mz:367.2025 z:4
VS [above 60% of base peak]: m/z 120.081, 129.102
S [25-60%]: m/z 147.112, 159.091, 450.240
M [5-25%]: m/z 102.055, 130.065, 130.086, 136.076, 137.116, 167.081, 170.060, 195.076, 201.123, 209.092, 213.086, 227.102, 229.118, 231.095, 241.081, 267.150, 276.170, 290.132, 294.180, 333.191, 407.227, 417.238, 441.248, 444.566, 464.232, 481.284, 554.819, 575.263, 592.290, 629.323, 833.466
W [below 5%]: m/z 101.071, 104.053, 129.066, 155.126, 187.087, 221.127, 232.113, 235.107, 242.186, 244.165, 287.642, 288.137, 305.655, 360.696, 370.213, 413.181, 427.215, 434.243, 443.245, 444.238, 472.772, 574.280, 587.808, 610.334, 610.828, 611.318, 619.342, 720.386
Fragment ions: y1+ +K 147.11, y2+ +W 333.19, y3+ +M 464.23, y4+ +Q 592.29, y5+ +K 720.39, y5++ 360.70, y6+ +L 833.47, y6++ 417.24, y7++ +K 481.28, y8++ +F 554.82, y8+++ 370.21, y9++ +E 619.34, b2+ +VE 229.12, y1-H2O+ 129.10, y1-NH3+ 130.09, y4-H2O+ 574.28, y4-NH3+ 575.26, y4-NH3++ 288.14, y7-NH3++ 472.77, y9-H2O++ 610.33, y9-NH3++ 610.83, a2+ 201.12, int KL 242.19, int FK 276.17, immonium Q 101.07, immonium E 102.06, immonium M 104.05, immonium F 120.08, immonium W 159.09
Leading candidate: VEEFKLKQMWK 0.99
Monoisotopic mass: 1464.7799 Da
Share of listed intensity explained: 61%
Cleavages seen: 9 of 10
Protein: Isocitrate dehydrogenase [NADP] cytoplasmic (IDH1, O75874)
Location: 83-93
Species: Homo sapiens
Residues the ladder does not order: V1-E2

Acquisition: The sample originates from Homo sapiens. Sample conditions: material: prostate tissue (FFPE radical prostatectomy); extract: whole cell protein extract, SAX fractionated; method: Super-SILAC spike-in reference, Q Exactive. The protease used was trypsin. The fragments were produced by HCD.